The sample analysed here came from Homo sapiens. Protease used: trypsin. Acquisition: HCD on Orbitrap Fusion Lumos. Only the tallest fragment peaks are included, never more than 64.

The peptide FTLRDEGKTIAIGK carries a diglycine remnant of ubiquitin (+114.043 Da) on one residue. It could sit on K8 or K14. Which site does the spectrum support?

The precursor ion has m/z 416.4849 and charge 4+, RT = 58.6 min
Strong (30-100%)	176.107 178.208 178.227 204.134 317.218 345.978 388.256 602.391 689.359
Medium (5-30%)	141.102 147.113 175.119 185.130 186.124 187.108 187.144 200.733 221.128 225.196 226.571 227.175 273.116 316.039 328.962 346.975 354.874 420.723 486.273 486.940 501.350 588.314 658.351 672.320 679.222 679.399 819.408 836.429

What is seen for y2 at 204.134, y3 at 317.218 and y4 at 388.256 fits K8 and does not fit K14. FTLRDEGK(gg)TIAIGK, modified at K8.

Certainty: 99%
Identified fragments: 147.113 [y1] | 186.124 [y2-H2O] | 187.108 [y2-NH3] | 204.134 [y2] | 221.128 [a2] | 317.218 [y3] | 388.256 [y4] | 501.350 [y5] | 602.391 [y6] | 819.408 [b7]